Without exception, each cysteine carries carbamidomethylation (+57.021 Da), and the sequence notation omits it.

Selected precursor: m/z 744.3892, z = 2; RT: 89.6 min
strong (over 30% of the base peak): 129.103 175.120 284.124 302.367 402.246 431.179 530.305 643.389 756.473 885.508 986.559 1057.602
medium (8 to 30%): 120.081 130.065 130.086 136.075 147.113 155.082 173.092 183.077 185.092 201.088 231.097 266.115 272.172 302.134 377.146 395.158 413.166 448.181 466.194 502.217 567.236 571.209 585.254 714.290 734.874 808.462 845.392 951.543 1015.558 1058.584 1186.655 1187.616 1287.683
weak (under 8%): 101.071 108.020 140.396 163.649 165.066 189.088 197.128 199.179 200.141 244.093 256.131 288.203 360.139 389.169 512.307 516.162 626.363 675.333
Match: (ac)-ASTEATELLQNIR
Reliability: 0.99
Molecular formula: C62H106N18O24
Calculated mass: 1486.7627 Da
Bond coverage: 11 of 12
Protein: Citron Rho-interacting kinase (CIT, O14578)
Precursor neutral mass: 1486.764 Da
Order taken from the database: A1-S2
Interpreted peaks: imm. Q = 101.071, a2 = 173.092, y1 = 175.120, b2-H2O = 183.077, int. ST = 189.088, b2 = 201.088, int. TE = 231.097, b3-H2O = 284.124, y2 = 288.203, b3 = 302.134, int. STEA = 389.169, y3 = 402.246, b4-H2O = 413.166, b4 = 431.179, b5 = 502.217, y4 = 530.305, b6-H2O = 585.254, y5-NH3 = 626.363, y5 = 643.389, b7-H2O = 714.290, y6 = 756.473, b8 = 845.392, y7 = 885.508, y8 = 986.559, y9 = 1057.602, y10 = 1186.655, y11 = 1287.683

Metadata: Biological source: Homo sapiens. BT-474 cell lysates digested; full proteome fractionated by hydrophilic strong anion exchange (24 fractions) and phosphopeptides enriched and fractionated (4 fractions); LC-MS/MS on a Q Exactive. Experimental condition: material: cultured breast cancer cells. Proteins were cut into peptides with trypsin. The spectra were recorded with HCD fragmentation.